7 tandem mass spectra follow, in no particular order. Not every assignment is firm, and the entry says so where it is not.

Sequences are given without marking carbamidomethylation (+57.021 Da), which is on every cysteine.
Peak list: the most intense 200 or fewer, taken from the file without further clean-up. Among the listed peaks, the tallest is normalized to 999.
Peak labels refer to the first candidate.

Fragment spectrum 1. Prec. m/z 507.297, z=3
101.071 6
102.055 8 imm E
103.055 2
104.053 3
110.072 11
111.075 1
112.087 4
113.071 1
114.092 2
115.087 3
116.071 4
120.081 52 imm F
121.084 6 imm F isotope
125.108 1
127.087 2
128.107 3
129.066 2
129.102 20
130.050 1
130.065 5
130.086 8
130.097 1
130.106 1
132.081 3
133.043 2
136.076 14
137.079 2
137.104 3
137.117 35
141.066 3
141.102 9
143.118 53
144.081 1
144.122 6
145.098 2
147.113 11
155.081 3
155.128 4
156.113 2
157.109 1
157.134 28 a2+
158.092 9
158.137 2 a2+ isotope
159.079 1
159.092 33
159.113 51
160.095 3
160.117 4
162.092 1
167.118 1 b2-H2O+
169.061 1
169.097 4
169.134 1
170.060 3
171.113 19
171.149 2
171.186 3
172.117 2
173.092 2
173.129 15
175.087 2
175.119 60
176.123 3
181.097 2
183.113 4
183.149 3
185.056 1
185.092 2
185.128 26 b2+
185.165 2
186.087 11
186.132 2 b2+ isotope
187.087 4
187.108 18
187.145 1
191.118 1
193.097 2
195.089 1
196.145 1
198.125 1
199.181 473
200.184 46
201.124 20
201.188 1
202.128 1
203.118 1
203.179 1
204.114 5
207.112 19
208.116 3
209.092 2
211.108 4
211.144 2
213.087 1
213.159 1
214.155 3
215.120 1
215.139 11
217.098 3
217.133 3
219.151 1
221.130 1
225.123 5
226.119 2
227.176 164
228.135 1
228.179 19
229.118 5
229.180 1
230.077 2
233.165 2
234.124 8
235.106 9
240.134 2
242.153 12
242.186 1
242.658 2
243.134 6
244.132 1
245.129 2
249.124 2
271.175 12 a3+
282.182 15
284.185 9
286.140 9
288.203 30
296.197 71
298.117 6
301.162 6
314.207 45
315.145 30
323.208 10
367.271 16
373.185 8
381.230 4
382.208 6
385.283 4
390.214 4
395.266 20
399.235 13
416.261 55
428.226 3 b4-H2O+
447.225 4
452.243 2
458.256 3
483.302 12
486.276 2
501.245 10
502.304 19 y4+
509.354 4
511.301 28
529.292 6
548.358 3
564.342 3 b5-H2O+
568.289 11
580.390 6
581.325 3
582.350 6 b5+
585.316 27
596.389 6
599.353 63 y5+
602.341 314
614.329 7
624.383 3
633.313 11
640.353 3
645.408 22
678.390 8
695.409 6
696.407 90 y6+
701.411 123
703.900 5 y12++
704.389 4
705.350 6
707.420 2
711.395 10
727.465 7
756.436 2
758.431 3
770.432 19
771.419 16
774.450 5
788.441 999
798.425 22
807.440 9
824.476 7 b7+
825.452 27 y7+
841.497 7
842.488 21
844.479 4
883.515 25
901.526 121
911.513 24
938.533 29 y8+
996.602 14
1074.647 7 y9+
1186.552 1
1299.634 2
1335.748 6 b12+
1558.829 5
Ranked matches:
  IANFK[Label:13C(6)15N(2)]IEPPGLFR[Label:13C(6)15N(4)]	70%
Measured neutral mass: 1518.869 Da

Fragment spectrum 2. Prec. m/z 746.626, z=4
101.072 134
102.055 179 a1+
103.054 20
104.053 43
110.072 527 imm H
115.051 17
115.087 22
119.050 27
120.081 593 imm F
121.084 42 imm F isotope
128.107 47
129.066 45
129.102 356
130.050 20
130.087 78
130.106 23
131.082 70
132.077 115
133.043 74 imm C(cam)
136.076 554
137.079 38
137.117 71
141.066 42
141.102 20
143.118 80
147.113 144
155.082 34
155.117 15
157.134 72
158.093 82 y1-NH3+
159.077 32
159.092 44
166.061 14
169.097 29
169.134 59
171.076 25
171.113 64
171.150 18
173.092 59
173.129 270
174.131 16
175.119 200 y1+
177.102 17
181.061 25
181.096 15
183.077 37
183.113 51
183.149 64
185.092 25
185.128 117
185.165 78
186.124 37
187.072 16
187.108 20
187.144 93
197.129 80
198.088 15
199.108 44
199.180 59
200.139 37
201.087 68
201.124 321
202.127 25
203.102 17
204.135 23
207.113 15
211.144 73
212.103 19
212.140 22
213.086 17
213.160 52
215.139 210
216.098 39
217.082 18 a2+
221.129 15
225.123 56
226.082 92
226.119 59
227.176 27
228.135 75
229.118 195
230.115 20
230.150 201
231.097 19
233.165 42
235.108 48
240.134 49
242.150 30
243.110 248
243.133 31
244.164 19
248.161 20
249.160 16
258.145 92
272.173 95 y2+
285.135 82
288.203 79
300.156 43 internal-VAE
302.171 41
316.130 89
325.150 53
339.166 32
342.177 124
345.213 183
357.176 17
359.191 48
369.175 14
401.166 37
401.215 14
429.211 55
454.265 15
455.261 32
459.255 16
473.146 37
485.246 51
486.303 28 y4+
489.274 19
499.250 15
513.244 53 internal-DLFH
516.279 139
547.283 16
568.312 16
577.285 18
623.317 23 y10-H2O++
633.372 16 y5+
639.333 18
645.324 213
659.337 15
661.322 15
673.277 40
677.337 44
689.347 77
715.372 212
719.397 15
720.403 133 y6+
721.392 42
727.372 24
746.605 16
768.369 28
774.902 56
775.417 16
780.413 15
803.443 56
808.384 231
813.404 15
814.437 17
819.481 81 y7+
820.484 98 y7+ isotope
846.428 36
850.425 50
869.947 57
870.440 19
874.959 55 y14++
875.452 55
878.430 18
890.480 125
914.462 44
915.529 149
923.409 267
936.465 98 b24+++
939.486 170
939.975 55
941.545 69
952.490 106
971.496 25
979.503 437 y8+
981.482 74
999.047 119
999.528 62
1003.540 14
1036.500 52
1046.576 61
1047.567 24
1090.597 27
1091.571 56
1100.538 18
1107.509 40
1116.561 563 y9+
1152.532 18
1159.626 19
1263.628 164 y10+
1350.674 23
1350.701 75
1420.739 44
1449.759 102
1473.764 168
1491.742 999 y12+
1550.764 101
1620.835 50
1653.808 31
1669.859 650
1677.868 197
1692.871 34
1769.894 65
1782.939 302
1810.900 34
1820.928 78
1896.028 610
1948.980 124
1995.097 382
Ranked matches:
  EN[Deamidated]RSLFTDVVAEKDLFHCVSFTLPR selected as M+2	65%
  ENRSLFTDVVAEKDLFHCVSFTLPR selected as M+3	25%
Either deamidation, or the instrument picked a heavier isotope.
From protein: Alpha-2-macroglobulin (A2M, Q7SIH1)
Species: Bos taurus
Measured neutral mass: 2982.475 Da (M+2 peak)

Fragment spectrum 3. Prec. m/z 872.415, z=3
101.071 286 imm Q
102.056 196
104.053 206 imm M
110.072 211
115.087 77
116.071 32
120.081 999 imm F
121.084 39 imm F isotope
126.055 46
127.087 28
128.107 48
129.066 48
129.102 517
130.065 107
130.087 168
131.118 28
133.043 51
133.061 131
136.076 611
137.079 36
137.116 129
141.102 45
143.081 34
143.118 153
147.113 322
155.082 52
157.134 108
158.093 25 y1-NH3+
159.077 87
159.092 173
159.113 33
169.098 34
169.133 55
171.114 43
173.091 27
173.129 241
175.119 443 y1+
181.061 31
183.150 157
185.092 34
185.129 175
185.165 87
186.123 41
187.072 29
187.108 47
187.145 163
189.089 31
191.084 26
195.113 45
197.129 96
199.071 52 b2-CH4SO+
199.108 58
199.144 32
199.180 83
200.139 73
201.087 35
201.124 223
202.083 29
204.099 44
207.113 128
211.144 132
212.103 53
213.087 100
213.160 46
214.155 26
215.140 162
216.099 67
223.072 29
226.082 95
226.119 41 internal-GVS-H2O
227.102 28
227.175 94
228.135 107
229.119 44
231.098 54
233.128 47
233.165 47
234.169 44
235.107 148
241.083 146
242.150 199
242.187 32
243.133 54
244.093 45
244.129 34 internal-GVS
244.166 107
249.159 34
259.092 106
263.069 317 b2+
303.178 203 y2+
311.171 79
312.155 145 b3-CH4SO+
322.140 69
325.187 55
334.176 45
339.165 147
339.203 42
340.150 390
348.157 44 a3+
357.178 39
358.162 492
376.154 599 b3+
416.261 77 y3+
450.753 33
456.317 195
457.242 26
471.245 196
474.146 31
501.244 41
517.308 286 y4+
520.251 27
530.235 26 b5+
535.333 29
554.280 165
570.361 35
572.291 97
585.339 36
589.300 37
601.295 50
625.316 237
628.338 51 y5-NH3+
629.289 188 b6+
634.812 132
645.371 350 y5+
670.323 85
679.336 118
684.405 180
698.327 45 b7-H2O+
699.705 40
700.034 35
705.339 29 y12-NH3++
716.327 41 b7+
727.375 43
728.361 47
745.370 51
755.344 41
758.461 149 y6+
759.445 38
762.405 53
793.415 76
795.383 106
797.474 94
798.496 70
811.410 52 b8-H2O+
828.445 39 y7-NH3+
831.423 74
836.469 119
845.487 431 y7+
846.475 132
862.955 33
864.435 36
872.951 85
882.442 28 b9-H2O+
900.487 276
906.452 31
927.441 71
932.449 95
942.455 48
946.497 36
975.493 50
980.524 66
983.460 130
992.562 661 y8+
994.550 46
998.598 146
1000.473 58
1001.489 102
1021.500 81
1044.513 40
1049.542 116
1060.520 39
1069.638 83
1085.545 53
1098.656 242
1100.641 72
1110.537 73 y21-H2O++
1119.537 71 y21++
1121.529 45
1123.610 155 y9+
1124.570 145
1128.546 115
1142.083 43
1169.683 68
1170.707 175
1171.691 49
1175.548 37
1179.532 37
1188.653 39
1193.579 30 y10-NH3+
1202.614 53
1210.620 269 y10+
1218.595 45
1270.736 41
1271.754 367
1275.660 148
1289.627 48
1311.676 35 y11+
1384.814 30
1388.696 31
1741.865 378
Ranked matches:
  M[Oxidation]DLPGVSIADDGDTSMFSLQTIQR selected as M+2	99%
From protein: pre-rRNA 2'-O-ribose RNA methyltransferase FTSJ3 (FTSJ3, Q5ZKM1)
Species: Gallus gallus
Measured neutral mass: 2614.223 Da (M+2 peak)

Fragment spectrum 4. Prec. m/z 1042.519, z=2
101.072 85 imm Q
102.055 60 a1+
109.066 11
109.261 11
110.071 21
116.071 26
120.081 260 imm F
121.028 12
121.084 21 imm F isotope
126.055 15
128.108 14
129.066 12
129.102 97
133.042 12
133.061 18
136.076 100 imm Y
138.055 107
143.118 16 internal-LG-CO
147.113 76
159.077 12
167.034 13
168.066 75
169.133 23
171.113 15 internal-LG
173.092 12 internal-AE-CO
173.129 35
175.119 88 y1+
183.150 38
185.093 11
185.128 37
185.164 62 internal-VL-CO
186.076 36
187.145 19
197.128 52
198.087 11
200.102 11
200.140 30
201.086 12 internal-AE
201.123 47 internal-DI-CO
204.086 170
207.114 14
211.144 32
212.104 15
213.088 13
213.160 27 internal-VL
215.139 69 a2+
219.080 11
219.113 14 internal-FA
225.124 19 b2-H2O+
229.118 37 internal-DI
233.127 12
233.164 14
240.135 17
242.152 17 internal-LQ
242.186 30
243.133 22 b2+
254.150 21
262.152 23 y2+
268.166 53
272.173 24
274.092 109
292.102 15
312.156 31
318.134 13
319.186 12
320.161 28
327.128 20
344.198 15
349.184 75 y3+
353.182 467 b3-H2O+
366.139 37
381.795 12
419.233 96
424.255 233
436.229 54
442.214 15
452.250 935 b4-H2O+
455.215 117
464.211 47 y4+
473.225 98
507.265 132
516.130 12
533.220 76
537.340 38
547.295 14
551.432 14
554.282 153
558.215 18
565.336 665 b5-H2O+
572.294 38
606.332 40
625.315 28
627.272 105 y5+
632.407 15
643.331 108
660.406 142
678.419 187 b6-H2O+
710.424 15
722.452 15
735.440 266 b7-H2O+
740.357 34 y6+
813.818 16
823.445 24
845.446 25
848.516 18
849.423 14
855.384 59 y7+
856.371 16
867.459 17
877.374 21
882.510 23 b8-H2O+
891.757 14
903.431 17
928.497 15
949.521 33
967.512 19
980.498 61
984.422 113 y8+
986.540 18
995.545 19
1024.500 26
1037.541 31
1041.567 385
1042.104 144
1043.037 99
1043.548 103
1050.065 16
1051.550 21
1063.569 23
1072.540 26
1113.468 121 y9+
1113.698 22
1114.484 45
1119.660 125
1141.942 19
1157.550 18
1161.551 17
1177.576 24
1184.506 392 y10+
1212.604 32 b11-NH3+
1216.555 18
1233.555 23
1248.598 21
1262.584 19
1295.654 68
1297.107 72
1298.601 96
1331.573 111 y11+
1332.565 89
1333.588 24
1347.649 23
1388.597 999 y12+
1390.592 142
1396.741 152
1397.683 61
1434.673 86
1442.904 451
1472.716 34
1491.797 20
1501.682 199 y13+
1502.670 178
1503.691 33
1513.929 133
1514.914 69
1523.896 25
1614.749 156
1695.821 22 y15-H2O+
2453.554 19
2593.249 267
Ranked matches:
  Q[Deamidated]LQVLLGFAEEDIYDSSR	85%
From protein: UTP20 small subunit processome component (UTP20, A0A8V0YC22)
Species: Gallus gallus
Measured neutral mass: 2083.023 Da

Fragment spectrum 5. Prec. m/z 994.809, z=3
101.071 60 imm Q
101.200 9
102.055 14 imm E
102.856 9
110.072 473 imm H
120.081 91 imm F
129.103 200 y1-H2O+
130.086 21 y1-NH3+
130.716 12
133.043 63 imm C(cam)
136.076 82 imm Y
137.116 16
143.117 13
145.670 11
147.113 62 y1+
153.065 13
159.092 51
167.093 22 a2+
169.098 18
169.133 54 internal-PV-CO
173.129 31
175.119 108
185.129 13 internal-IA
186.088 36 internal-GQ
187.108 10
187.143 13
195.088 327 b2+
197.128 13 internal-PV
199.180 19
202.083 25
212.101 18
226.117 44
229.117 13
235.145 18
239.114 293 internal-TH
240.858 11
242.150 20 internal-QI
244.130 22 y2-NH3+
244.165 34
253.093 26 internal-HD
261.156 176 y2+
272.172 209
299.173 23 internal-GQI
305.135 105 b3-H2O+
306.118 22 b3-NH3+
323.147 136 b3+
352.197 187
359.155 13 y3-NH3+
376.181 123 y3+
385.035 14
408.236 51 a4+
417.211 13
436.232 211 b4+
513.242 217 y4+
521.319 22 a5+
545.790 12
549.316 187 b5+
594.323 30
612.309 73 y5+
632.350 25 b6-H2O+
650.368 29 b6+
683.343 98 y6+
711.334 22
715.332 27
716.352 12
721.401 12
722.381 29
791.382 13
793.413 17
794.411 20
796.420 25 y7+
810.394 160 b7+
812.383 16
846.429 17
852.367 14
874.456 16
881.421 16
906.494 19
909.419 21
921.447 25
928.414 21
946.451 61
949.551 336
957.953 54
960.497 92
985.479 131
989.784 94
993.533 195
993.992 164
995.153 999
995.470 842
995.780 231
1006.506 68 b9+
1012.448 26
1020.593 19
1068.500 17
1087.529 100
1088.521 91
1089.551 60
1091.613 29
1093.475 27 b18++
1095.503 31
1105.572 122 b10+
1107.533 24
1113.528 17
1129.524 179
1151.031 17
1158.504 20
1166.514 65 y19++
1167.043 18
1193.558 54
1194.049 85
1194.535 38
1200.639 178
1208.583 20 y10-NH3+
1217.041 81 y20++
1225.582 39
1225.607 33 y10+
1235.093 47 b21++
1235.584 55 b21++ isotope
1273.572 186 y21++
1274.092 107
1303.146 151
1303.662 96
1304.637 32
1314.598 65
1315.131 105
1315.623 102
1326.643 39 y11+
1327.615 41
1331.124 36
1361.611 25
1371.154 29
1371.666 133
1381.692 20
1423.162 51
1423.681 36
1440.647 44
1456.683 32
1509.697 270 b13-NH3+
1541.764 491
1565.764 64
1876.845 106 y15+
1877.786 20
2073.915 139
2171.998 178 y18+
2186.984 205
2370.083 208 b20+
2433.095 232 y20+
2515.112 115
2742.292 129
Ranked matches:
  HGQIITCPVVCNFETHEYIAVHDNK selected as M+1	99%
From protein: Nucleolar protein 11 (NOL11, Q5ZL79)
Species: Gallus gallus
Measured neutral mass: 2981.405 Da (M+1 peak)

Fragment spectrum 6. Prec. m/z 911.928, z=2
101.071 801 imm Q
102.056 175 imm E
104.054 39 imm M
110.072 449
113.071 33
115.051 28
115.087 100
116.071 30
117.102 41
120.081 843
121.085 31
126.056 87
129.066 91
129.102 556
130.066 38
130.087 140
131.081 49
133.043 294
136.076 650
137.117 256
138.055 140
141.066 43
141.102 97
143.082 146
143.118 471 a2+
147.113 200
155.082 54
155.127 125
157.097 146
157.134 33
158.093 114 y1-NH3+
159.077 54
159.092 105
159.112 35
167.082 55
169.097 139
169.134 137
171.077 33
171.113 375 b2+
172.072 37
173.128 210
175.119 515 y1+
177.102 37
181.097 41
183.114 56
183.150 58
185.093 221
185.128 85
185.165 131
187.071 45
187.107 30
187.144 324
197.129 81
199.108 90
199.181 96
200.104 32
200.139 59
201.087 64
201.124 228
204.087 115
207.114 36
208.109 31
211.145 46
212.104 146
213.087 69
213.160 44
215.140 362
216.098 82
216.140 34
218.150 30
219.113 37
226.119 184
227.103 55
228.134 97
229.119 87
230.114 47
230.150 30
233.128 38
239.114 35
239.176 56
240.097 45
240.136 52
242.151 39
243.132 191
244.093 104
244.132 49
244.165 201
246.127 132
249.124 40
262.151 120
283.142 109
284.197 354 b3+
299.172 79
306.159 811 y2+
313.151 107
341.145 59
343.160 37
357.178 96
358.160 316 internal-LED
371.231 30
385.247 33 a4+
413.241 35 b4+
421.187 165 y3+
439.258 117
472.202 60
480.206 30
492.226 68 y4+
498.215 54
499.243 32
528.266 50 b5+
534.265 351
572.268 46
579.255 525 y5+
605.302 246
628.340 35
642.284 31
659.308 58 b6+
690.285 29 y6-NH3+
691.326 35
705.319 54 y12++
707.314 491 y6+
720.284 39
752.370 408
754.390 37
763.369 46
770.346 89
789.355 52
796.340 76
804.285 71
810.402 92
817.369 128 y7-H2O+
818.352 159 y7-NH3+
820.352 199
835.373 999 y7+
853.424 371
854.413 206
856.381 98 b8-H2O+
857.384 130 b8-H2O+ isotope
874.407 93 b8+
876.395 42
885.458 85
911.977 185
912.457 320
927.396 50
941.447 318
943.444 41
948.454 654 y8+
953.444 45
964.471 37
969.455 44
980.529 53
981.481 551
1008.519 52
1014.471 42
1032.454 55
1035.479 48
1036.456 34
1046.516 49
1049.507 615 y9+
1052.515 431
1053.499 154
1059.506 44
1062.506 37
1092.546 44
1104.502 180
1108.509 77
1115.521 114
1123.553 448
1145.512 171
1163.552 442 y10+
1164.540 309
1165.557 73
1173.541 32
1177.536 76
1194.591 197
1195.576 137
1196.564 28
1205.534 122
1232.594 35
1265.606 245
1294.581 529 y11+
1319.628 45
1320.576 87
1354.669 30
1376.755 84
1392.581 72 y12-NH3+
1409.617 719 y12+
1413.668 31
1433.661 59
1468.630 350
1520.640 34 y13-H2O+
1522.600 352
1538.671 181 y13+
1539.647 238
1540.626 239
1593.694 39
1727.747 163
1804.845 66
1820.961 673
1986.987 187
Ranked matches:
  GLLEDMNTIQQSADMR selected as M+1	99%
From protein: Centromere protein Q (CENPQ, Q1T764)
Species: Gallus gallus
Measured neutral mass: 1821.841 Da (M+1 peak)

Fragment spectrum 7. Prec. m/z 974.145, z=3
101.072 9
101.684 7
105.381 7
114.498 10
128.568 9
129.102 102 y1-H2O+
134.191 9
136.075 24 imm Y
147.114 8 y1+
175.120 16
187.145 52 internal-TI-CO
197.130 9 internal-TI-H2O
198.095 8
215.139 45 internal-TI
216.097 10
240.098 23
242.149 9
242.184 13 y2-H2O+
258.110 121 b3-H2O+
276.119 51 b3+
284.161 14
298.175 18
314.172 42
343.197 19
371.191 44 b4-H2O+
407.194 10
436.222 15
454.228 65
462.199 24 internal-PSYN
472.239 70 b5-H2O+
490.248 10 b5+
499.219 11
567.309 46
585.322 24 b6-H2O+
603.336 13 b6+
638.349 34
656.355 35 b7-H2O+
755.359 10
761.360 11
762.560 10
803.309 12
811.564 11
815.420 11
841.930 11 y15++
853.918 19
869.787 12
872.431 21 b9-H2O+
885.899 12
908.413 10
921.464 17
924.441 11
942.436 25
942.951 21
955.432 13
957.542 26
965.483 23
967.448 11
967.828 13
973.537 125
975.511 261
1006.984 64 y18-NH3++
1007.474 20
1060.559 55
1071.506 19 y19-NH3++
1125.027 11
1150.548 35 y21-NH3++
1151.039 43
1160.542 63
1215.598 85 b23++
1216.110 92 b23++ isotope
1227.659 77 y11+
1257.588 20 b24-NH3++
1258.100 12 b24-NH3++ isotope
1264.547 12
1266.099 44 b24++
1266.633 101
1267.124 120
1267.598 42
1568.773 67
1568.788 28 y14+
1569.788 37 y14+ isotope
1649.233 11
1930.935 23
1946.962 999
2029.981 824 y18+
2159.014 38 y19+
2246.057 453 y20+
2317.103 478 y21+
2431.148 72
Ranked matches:
  SSTITLASEPSYNPEDHTSVNKATEIK selected as M+1	90%
Measured neutral mass: 2919.413 Da (M+1 peak)

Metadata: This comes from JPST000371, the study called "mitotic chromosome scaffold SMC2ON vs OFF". Taxonomy: Gallus gallus. Protein digestion was performed with trypsin. The instrument used was LTQ Orbitrap Velos.